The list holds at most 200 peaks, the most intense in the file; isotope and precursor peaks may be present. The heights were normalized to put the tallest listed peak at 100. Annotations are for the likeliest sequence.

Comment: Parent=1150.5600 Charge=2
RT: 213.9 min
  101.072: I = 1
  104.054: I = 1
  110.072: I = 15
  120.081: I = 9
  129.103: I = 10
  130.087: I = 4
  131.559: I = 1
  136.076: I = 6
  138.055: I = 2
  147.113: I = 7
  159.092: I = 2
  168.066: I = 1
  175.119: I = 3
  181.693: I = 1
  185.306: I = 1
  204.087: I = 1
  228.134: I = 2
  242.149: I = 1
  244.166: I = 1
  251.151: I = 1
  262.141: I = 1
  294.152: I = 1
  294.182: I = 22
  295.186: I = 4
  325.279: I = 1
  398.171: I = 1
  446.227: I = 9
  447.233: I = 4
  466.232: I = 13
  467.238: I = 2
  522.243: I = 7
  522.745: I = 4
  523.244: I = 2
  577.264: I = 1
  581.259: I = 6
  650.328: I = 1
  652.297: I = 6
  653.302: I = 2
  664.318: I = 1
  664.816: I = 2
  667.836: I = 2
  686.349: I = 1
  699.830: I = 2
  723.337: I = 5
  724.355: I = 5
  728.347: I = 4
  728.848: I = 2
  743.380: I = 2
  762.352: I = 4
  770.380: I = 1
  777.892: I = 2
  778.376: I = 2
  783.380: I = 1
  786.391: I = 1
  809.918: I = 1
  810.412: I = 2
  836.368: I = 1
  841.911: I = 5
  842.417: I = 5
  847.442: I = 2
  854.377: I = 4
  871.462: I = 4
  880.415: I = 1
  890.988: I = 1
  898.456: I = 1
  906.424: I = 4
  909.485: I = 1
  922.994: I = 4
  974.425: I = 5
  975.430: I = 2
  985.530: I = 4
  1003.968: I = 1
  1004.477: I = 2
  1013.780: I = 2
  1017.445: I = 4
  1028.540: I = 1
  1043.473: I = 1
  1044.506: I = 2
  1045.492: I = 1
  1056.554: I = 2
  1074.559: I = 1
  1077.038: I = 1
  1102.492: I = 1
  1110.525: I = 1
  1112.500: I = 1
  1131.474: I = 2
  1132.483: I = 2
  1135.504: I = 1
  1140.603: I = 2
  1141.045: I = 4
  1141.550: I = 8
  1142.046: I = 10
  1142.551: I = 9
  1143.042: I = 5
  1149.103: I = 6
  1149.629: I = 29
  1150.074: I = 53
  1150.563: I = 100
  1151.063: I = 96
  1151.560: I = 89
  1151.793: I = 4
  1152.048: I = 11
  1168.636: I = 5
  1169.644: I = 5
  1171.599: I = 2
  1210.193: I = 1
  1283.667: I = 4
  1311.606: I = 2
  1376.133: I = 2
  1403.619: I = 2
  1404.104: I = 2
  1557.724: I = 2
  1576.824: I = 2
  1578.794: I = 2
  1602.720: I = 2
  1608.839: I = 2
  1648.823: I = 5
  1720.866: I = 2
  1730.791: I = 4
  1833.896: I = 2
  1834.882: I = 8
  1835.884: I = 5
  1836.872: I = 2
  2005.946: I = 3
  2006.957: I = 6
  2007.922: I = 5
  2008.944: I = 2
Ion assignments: 147.11 [y1], 294.18 [y2], 466.23 [y4], 581.26 [y5], 652.30 [y6], 723.34 [y7], 854.38 [y8], 1017.45 [y9], 1131.47 [y10], 1557.72 [y14], 1077.04 [y19^2], 743.38 [b6], 985.53 [b8], 1056.55 [b9], 1169.64 [b10], 1283.67 [b11], 1648.82 [b14], 1834.88 [b16], 2006.96 [b18], 1003.97 [b18^2], 129.10 [y1-18], 130.09 [y1-17], 836.37 [y8-18], 770.38 [y14-18^2], 1141.55 [precursor-18^2], 1150.56 [precursor^2], 228.13 [int LN], 522.24 [int INYM], 104.05 [M immonium], 120.08 [F immonium], 136.08 [Y immonium], 295.19 [y2 13C], 467.24 [y4 13C], 523.24 [int INYM 13C], 653.30 [y6 13C], 1004.48 [b18^2 13C], 1132.48 [y10 13C], 1142.05 [precursor-18^2 13C], 1142.55 [precursor-18^2 13C2], 1151.06 [precursor^2 13C], 1151.56 [precursor^2 13C2], 1835.88 [b16 13C], 1836.87 [b16 13C2]
What it could be: {"FPN(+0.98)RLNLEAINYMAADGDFK": 0.55, "FPNRLN(+0.98)LEAINYMAADGDFK": 0.45}
Source protein: Galectin-1 (LGALS1, P09382)
Position in protein: 109-128
Precursor neutral mass: 2299.105 Da

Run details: Sample from Homo sapiens. Sample details: material: cells; extract: HLA class I bound peptides (immunoprecipitation); fraction: SCX fraction 3. Fragmentation was carried out by HCD.